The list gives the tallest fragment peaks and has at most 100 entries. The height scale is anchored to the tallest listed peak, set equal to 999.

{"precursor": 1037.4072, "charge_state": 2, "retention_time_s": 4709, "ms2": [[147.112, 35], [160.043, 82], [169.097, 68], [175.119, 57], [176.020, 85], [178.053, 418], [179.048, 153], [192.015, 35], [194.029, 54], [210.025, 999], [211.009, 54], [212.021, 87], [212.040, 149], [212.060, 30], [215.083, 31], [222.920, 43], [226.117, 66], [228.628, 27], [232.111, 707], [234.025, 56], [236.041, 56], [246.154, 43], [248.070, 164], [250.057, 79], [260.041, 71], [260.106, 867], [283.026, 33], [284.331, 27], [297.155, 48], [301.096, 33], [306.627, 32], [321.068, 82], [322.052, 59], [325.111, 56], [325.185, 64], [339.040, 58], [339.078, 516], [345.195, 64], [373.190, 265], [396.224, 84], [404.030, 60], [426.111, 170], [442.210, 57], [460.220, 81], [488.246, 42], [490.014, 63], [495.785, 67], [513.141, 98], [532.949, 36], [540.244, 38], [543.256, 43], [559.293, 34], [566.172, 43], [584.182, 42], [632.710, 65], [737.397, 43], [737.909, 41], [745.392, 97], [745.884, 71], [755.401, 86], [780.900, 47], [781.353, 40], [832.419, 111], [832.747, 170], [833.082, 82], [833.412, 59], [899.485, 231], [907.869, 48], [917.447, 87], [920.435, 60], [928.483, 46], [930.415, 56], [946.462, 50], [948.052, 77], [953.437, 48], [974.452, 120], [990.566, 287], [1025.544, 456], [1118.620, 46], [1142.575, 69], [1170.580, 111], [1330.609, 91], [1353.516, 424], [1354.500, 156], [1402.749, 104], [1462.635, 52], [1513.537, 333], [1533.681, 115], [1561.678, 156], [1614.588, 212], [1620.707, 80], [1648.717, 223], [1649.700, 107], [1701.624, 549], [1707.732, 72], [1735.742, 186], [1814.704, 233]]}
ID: C(cam)VISSC(cam)PRPLC(cam)C(cam)ASSC(cam)C(cam) [confident, 99%]
Precursor mass error: -1.5 ppm; Explained intensity: 42%; Cleavages seen: 10 of 16; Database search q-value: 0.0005
What each peak is:
260.106,b2
232.111,a2
1701.624,y14
339.078,y2
373.190,b3
1814.704,y15
1648.717,b14
1614.588,y13
1735.742,b15
426.111,y3
1561.678,b13
179.048,y1
1533.681,a13
1170.580,b10
513.141,y4
1330.609,b11
321.068,y2-H2O
460.220,b4
1620.707,a14
1707.732,a15
1142.575,a10
345.195,a3
442.210,b4-H2O
907.869,y15²⁺
566.172,y5-H2O
584.182,y5
781.353,b13²⁺

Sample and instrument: The study covers Homo sapiens and Mus musculus. For digestion, trypsin was used. Instrument of acquisition: Q Exactive.